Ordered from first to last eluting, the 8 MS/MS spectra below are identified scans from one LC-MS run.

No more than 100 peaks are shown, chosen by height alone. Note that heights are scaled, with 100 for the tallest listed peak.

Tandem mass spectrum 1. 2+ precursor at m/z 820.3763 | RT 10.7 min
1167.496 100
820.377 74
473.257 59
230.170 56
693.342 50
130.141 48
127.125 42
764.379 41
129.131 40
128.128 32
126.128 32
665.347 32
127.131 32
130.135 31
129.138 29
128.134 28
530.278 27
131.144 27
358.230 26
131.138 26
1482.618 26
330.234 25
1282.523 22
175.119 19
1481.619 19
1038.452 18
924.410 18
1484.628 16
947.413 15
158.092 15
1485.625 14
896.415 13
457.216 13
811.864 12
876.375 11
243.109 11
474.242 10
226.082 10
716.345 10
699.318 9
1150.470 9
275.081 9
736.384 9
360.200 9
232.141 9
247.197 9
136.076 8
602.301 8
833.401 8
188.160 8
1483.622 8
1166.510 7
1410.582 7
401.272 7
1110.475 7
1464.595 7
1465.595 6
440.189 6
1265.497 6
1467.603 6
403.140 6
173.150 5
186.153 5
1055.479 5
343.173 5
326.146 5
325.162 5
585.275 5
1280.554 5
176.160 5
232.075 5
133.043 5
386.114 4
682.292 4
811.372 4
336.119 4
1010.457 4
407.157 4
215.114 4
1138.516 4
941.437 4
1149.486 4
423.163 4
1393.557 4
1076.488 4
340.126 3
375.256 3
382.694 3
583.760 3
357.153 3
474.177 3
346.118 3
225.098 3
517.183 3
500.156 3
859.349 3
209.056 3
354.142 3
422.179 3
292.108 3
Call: [+229.1629]-QDGYAC[+57.0215]NQNQGR (very high)
Share of listed intensity explained: 83%
Fragment matches: 1167.496 is y10, 820.377 is precursor++, 473.257 is b2, 230.170 is whole tag, 693.342 is b4, 130.141 is reporter ion, 127.125 is reporter ion, 764.379 is b5, 129.131 is reporter ion, 128.128 is reporter ion, 126.128 is reporter ion, 665.347 is a4, 127.131 is reporter ion, 130.135 is reporter ion, 129.138 is reporter ion, 128.134 is reporter ion, 530.278 is b3, 131.144 is reporter ion, 358.230 is b1, 131.138 is reporter ion, 330.234 is a1, 1282.523 is y11, 175.119 is y1, 1038.452 is b7, 924.410 is b6, 947.413 is y8, 158.092 is y1-NH3, 896.415 is a6, 457.216 is y4-NH3, 811.864 is precursor-NH3++, 876.375 is y7, 243.109 is internal NQ, 474.242 is y4, 716.345 is y6, 699.318 is y6-NH3, 1150.470 is y10-NH3, 275.081 is internal C[+57.0215]N, 736.384 is a5, 360.200 is y3, 232.141 is y2, 136.076 is Imm-Y, 602.301 is y5, 1166.510 is b8, 1110.475 is y9, 1265.497 is y11-NH3, 403.140 is internal C[+57.0215]NQ, 343.173 is y3-NH3, 585.275 is y5-NH3, 1280.554 is b9, 232.075 is internal AC[+57.0215], 133.043 is Imm-C(cam), 811.372 is precursor-H2O++, 336.119 is internal DGY, 1010.457 is a7, 407.157 is internal DGYA, 215.114 is y2-NH3, 1138.516 is a8, 1149.486 is b8-NH3, 357.153 is internal NQN, 474.177 is internal AC[+57.0215]NQ, 346.118 is internal AC[+57.0215]N, 517.183 is internal C[+57.0215]NQN, 859.349 is y7-NH3

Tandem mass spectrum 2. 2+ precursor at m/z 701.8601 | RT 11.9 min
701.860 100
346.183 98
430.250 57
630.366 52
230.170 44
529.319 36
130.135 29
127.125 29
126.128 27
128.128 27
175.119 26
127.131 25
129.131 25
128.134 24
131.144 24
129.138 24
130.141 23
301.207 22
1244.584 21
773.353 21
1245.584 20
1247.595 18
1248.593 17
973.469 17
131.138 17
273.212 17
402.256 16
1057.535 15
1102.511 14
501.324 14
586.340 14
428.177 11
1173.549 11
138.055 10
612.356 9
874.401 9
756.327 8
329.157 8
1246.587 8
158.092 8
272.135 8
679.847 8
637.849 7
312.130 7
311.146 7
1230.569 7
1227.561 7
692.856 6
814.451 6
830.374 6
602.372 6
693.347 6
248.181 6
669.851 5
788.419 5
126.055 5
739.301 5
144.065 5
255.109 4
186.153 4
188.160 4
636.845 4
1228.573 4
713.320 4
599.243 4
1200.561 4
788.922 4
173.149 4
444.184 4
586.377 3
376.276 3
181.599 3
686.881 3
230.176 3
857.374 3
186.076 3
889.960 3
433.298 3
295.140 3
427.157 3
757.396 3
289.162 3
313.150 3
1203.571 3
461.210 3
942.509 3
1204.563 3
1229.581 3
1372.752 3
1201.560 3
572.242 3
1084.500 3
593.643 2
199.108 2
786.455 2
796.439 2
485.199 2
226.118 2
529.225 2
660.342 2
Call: [+229.1629]-AEVTPSQDGNR (very high)
Share of listed intensity explained: 76% | Protein: Kelch-like ECH-associated protein 1 (Keap1, P57790)
Fragment matches: 701.860 is precursor++, 346.183 is y3, 430.250 is b2, 630.366 is b4, 230.170 is whole tag, 529.319 is b3, 130.135 is reporter ion, 127.125 is reporter ion, 126.128 is reporter ion, 128.128 is reporter ion, 175.119 is y1, 127.131 is reporter ion, 129.131 is reporter ion, 128.134 is reporter ion, 131.144 is reporter ion, 129.138 is reporter ion, 130.141 is reporter ion, 301.207 is b1, 773.353 is y7, 973.469 is y9, 131.138 is reporter ion, 273.212 is a1, 402.256 is a2, 1057.535 is b8, 1102.511 is y10, 501.324 is a3, 428.177 is internal PSQD, 612.356 is b4-H2O, 874.401 is y8, 756.327 is y7-NH3, 329.157 is y3-NH3, 158.092 is y1-NH3, 272.135 is y2-NH3, 692.856 is precursor-H2O++, 814.451 is b6, 602.372 is a4, 693.347 is precursor-NH3++, 599.243 is internal PSQDGN, 444.184 is y4-NH3, 857.374 is y8-NH3, 295.140 is y5++, 289.162 is y2, 313.150 is internal PSQ, 461.210 is y4, 942.509 is b7, 572.242 is y5-NH3, 1084.500 is y10-H2O, 199.108 is internal TP, 786.455 is a6, 796.439 is b6-H2O, 485.199 is internal PSQDG

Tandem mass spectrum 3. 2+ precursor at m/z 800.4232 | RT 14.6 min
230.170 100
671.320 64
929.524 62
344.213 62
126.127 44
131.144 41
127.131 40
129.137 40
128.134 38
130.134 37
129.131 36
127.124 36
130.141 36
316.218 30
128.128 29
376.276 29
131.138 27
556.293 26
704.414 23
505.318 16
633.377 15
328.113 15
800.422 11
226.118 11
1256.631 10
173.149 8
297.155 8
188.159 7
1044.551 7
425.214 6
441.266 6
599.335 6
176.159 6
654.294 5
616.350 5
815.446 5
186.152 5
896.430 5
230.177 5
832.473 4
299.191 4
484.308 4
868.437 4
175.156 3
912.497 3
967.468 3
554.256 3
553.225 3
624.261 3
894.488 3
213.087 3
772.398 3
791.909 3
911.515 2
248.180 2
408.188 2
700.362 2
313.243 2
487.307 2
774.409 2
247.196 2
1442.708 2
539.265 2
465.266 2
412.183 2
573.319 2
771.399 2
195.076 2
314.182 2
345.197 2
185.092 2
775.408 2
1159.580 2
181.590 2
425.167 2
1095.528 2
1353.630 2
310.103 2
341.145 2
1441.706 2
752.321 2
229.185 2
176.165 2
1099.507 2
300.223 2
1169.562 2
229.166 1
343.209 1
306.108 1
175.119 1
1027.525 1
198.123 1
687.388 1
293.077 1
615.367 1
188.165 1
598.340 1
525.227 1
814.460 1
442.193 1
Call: [+229.1629]-NPDDPQAQEK[+229.1629] (very high)
Share of listed intensity explained: 90% | Protein: DnaJ homolog subfamily B member 11 (Dnajb11, Q6TUG0)
Fragment matches: 230.170 is whole tag, 671.320 is b4, 929.524 is y6, 344.213 is b1, 126.127 is reporter ion, 131.144 is reporter ion, 127.131 is reporter ion, 129.137 is reporter ion, 128.134 is reporter ion, 130.134 is reporter ion, 129.131 is reporter ion, 127.124 is reporter ion, 130.141 is reporter ion, 316.218 is a1, 128.128 is reporter ion, 376.276 is y1, 131.138 is reporter ion, 556.293 is b3, 704.414 is y4, 505.318 is y2, 633.377 is y3, 328.113 is internal PDD, 800.422 is precursor++, 226.118 is internal PQ, 1256.631 is y9, 297.155 is internal PQA, 1044.551 is y7, 425.214 is internal PQAQ, 441.266 is b2, 654.294 is b4-NH3, 616.350 is y3-NH3, 815.446 is y5-NH3, 896.430 is b6, 832.473 is y5, 868.437 is a6, 912.497 is y6-NH3, 967.468 is b7, 554.256 is internal PQAQE, 553.225 is internal PDDPQ, 624.261 is internal PDDPQA, 213.087 is internal PD, 791.909 is precursor-NH3++, 911.515 is y6-H2O, 487.307 is y2-H2O, 539.265 is b3-NH3, 465.266 is y6++, 412.183 is internal DPQA, 185.092 is internal PD-CO, 1159.580 is y8, 425.167 is internal PDDP, 1095.528 is b8, 341.145 is internal DPQ, 1027.525 is y7-NH3, 198.123 is internal PQ-CO, 687.388 is y4-NH3, 615.367 is y3-H2O, 814.460 is y5-H2O

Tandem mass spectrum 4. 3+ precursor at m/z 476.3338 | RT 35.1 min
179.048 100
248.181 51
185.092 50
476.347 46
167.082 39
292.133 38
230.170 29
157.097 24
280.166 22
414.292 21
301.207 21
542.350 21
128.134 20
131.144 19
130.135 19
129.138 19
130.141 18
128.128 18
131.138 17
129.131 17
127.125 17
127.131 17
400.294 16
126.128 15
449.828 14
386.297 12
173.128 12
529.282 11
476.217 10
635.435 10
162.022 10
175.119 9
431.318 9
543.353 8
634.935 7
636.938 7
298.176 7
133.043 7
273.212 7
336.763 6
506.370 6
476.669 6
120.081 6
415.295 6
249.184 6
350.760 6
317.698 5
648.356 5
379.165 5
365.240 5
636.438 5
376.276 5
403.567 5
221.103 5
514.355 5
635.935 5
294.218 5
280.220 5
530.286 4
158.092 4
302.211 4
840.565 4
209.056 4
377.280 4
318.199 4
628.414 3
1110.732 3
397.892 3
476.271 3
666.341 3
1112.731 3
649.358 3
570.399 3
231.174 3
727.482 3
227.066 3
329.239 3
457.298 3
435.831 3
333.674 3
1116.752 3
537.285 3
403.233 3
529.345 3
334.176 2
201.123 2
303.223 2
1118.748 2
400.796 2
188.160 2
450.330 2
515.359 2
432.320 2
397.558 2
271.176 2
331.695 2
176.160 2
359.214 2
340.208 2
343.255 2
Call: [+229.1629]-K[+229.1629]LVVLQLR (high)
Share of listed intensity explained: 30% | Protein: Proteasome assembly chaperone 2 (Tnfsf5ip1_predicted, A6IXV8)
Fragment matches: 230.170 is whole tag, 128.134 is reporter ion, 131.144 is reporter ion, 130.135 is reporter ion, 129.138 is reporter ion, 130.141 is reporter ion, 128.128 is reporter ion, 131.138 is reporter ion, 129.131 is reporter ion, 127.125 is reporter ion, 127.131 is reporter ion, 400.294 is b3++, 126.128 is reporter ion, 449.828 is b4++, 175.119 is y1, 506.370 is b5++, 350.760 is b2++, 294.218 is b1++, 158.092 is y1-NH3, 840.565 is y7, 628.414 is y5, 570.399 is b6++, 231.174 is whole tag M+1, 727.482 is y6, 529.345 is y4, 400.796 is b3++ M+1, 450.330 is b4++ M+1, 271.176 is y2-NH3

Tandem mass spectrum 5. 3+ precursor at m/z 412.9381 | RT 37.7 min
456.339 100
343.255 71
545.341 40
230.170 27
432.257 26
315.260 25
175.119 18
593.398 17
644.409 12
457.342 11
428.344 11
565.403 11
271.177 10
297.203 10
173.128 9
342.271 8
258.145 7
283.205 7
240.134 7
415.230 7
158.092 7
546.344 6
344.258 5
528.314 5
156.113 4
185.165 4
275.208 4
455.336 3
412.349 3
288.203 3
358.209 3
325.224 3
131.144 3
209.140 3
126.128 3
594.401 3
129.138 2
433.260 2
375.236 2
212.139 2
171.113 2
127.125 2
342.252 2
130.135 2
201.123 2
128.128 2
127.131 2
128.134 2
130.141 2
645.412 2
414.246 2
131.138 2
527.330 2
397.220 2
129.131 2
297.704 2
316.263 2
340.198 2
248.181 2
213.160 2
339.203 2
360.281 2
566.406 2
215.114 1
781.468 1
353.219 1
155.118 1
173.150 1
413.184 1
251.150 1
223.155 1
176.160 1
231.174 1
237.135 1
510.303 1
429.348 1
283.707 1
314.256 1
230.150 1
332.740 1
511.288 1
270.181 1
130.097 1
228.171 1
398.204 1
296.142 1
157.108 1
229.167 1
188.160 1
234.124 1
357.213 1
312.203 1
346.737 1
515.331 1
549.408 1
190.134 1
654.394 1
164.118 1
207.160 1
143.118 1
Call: [+229.1629]-ILHVLGSIR (very high)
Share of listed intensity explained: 88% | Protein: Actin related protein 10 (Actr10, A0A8I6A8R4)
Fragment matches: 456.339 is b2, 343.255 is b1, 545.341 is y5, 230.170 is whole tag, 432.257 is y4, 315.260 is a1, 175.119 is y1, 593.398 is b3, 644.409 is y6, 457.342 is b2 M+1, 428.344 is a2, 565.403 is a3, 271.177 is y2-NH3, 297.203 is b3++, 173.128 is internal SI-CO, 258.145 is internal LGS, 240.134 is internal LGS-H2O, 415.230 is y4-NH3, 158.092 is y1-NH3, 546.344 is y5 M+1, 344.258 is b1 M+1, 528.314 is y5-NH3, 185.165 is internal VL-CO, 288.203 is y2, 358.209 is y3-NH3, 131.144 is reporter ion, 209.140 is internal HV-CO, 126.128 is reporter ion, 594.401 is b3 M+1, 129.138 is reporter ion, 433.260 is y4 M+1, 375.236 is y3, 171.113 is internal LG, 127.125 is reporter ion, 130.135 is reporter ion, 201.123 is internal SI, 128.128 is reporter ion, 127.131 is reporter ion, 128.134 is reporter ion, 130.141 is reporter ion, 645.412 is y6 M+1, 414.246 is y4-H2O, 131.138 is reporter ion, 527.330 is y5-H2O, 129.131 is reporter ion, 297.704 is b3++ M+1, 316.263 is a1 M+1, 213.160 is internal VL, 566.406 is a3 M+1, 781.468 is y7, 251.150 is internal LH, 223.155 is internal LH-CO, 231.174 is whole tag M+1, 237.135 is internal HV, 429.348 is a2 M+1, 270.181 is internal VLG, 157.108 is y1-H2O, 357.213 is internal VLGS, 346.737 is b4++, 143.118 is internal LG-CO

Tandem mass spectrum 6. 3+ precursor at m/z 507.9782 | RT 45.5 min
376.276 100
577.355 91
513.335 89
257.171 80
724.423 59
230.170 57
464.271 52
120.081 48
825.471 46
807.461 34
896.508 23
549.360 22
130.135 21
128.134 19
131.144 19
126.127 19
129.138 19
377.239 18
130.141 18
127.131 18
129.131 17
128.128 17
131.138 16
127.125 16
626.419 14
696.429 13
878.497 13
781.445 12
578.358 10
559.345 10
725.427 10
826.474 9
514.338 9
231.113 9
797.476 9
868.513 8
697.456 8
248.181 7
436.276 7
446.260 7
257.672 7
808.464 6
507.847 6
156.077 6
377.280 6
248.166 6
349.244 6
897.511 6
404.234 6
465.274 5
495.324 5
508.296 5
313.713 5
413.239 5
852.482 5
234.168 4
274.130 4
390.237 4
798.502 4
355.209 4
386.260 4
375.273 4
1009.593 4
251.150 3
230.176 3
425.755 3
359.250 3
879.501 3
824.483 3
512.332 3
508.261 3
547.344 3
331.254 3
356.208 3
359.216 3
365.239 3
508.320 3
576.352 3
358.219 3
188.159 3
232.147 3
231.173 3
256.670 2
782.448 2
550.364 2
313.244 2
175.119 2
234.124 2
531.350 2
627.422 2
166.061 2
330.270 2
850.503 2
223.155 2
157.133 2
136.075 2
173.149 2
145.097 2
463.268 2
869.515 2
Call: [+229.1629]-FSLFTAIHK[+229.1629] (very high)
Share of listed intensity explained: 87% | Protein: GMP reductase (Gmpr2, A0A0G2JX25)
Fragment matches: 376.276 is y1, 577.355 is b3, 513.335 is y2, 257.171 is y2++, 724.423 is b4, 230.170 is whole tag, 464.271 is b2, 120.081 is Imm-F, 825.471 is b5, 807.461 is b5-H2O, 896.508 is b6, 549.360 is a3, 130.135 is reporter ion, 128.134 is reporter ion, 131.144 is reporter ion, 126.127 is reporter ion, 129.138 is reporter ion, 377.239 is b1, 130.141 is reporter ion, 127.131 is reporter ion, 129.131 is reporter ion, 128.128 is reporter ion, 131.138 is reporter ion, 127.125 is reporter ion, 626.419 is y3, 696.429 is a4, 878.497 is b6-H2O, 578.358 is b3 M+1, 559.345 is b3-H2O, 725.427 is b4 M+1, 826.474 is b5 M+1, 514.338 is y2 M+1, 797.476 is a5, 868.513 is a6, 697.456 is y4, 436.276 is a2, 446.260 is b2-H2O, 257.672 is y2++ M+1, 808.464 is b5-H2O M+1, 377.280 is y1 M+1, 349.244 is a1, 897.511 is b6 M+1, 465.274 is b2 M+1, 495.324 is y2-H2O, 313.713 is y3++, 798.502 is y5, 1009.593 is b7, 251.150 is internal IH, 359.250 is y1-NH3, 879.501 is b6-H2O M+1, 231.173 is whole tag M+1, 550.364 is a3 M+1, 627.422 is y3 M+1, 223.155 is internal IH-CO, 869.515 is a6 M+1

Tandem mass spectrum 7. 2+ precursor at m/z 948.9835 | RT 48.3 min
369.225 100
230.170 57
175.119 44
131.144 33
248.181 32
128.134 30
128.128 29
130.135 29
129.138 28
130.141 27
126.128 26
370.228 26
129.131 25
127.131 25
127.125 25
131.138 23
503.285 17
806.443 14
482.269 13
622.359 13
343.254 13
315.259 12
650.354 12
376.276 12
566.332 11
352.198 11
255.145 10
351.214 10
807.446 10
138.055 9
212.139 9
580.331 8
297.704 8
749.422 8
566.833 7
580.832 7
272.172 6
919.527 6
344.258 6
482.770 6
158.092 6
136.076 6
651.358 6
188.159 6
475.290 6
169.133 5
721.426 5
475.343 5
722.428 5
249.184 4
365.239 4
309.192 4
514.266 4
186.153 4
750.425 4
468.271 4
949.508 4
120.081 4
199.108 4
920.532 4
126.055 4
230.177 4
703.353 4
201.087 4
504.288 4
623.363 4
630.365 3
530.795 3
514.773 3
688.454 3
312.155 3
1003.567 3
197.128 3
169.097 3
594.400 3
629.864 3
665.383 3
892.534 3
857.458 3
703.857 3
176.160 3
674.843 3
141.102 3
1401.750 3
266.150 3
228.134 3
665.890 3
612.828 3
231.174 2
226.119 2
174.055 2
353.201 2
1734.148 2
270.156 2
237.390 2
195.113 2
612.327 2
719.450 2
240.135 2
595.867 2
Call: [+229.1629]-LC[+57.0215]FVGLM[+15.9949]SM[+15.9949]IDPPR (very high)
Share of listed intensity explained: 72%
Fragment matches: 369.225 is y3, 230.170 is whole tag, 175.119 is y1, 131.144 is reporter ion, 128.134 is reporter ion, 128.128 is reporter ion, 130.135 is reporter ion, 129.138 is reporter ion, 130.141 is reporter ion, 126.128 is reporter ion, 370.228 is y3 M+1, 129.131 is reporter ion, 127.131 is reporter ion, 127.125 is reporter ion, 131.138 is reporter ion, 503.285 is b2, 806.443 is b5, 622.359 is a3, 343.254 is b1, 315.259 is a1, 650.354 is b3, 352.198 is y3-NH3, 255.145 is y2-NH3, 351.214 is y3-H2O, 807.446 is b5 M+1, 749.422 is b4, 272.172 is y2, 919.527 is b6, 344.258 is b1 M+1, 158.092 is y1-NH3, 651.358 is b3 M+1, 475.290 is a2, 721.426 is a4, 722.428 is a4 M+1, 750.425 is b4 M+1, 120.081 is Imm-F, 920.532 is b6 M+1, 504.288 is b2 M+1, 623.363 is a3 M+1, 231.174 is whole tag M+1, 353.201 is y3-NH3 M+1, 195.113 is internal PP

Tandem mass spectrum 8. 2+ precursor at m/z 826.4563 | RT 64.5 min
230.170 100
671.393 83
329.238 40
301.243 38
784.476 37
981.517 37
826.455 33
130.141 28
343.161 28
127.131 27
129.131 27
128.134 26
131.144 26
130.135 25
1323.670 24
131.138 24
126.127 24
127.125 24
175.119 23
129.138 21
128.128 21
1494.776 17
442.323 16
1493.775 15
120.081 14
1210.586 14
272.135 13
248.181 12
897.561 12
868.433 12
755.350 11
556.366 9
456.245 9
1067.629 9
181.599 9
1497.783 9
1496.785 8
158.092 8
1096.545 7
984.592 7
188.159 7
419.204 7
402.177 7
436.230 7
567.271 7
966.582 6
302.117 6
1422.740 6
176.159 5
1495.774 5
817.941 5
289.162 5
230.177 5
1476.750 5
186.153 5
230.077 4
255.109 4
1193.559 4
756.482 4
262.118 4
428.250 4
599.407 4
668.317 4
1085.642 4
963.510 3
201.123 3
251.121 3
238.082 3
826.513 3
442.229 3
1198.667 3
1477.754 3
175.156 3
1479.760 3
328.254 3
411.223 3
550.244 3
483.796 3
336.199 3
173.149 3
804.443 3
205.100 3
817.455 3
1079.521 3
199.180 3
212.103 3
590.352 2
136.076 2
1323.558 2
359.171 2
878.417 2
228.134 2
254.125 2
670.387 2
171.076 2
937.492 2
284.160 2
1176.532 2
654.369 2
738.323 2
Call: [+229.1629]-VLNDIISTMFNR (very high)
Share of listed intensity explained: 82%
Fragment matches: 230.170 is whole tag, 671.393 is b4, 329.238 is b1, 301.243 is a1, 784.476 is b5, 981.517 is y8, 826.455 is precursor++, 130.141 is reporter ion, 343.161 is internal LND, 127.131 is reporter ion, 129.131 is reporter ion, 128.134 is reporter ion, 131.144 is reporter ion, 130.135 is reporter ion, 1323.670 is y11, 131.138 is reporter ion, 126.127 is reporter ion, 127.125 is reporter ion, 175.119 is y1, 129.138 is reporter ion, 128.128 is reporter ion, 442.323 is b2, 120.081 is Imm-F, 1210.586 is y10, 272.135 is y2-NH3, 897.561 is b6, 868.433 is y7, 755.350 is y6, 556.366 is b3, 456.245 is internal LNDI, 1067.629 is b8-H2O, 158.092 is y1-NH3, 1096.545 is y9, 984.592 is b7, 419.204 is y3-NH3, 436.230 is y3, 567.271 is y4, 966.582 is b7-H2O, 817.941 is precursor-NH3++, 289.162 is y2, 230.077 is internal ND, 1193.559 is y10-NH3, 756.482 is a5, 262.118 is internal FN, 668.317 is y5, 1085.642 is b8, 963.510 is y8-H2O, 201.123 is internal IS, 1198.667 is b9-H2O, 550.244 is y4-NH3, 817.455 is precursor-H2O++, 1079.521 is y9-NH3, 228.134 is internal LN, 654.369 is b4-NH3, 738.323 is y6-NH3

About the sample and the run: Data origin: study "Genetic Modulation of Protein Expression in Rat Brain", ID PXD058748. The sample originates from Rattus norvegicus. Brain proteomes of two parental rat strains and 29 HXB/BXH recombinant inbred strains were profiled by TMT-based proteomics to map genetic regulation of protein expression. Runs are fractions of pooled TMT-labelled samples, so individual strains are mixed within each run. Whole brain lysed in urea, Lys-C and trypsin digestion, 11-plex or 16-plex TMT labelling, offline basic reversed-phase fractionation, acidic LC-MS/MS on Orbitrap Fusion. Conditions of this sample: material: whole brain. The digestion used trypsin. Instrument and fragmentation method: Orbitrap Fusion, HCD.